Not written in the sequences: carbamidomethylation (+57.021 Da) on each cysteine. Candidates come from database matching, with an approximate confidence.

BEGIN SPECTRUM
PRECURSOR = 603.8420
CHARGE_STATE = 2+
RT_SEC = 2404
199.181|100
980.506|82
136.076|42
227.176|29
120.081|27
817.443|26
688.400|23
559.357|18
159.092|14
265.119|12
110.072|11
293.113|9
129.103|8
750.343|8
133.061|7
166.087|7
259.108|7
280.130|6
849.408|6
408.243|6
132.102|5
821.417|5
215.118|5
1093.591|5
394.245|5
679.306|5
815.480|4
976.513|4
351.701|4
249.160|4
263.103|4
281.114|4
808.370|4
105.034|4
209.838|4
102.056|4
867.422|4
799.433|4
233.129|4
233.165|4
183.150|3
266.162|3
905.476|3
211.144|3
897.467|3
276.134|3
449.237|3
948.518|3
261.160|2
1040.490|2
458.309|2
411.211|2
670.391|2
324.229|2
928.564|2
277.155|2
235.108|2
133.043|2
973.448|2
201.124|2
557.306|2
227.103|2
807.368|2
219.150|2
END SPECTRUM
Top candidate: LIYEETRAVL, probability 99%
PTMs: none
Theoretical neutral mass: 1205.6656 Da
Precursor mass error: +3.2 ppm
Matched intensity: 64%
Cleavages seen: 9 of 9
Labelled peaks: 199.181 is a2, 980.506 is y8, 136.076 is imm(Y), 227.176 is b2, 817.443 is y7, 688.400 is y6, 559.357 is y5, 265.119 is internal YE-28, 293.113 is internal YE, 132.102 is y1, 1093.591 is y9, 976.513 is b8, 249.160 is internal IY-28, 102.056 is imm(E), 799.433 is y7-18, 905.476 is b7, 948.518 is a8, 458.309 is y4, 670.391 is y6-18, 277.155 is internal IY

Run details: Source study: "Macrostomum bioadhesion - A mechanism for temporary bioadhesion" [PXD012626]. The sample analysed here came from Macrostomum lignano. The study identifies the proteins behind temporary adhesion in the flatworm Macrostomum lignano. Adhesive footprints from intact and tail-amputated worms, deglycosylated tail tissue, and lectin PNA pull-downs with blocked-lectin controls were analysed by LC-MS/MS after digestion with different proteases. Footprint, tail tissue or PNA pull-down proteins reduced (DTT), alkylated (iodoacetamide), digested with trypsin, chymotrypsin, V8, LysC or LysN, ZipTip C18 cleanup; nano-HPLC C18 column coupled to Q Exactive. Experimental condition: strain: DV1; material: tail tissue; extract: deglycosylated. The proteins were cleaved with Lys-N. The fragmentation method was HCD, and the measurements were made on Q Exactive.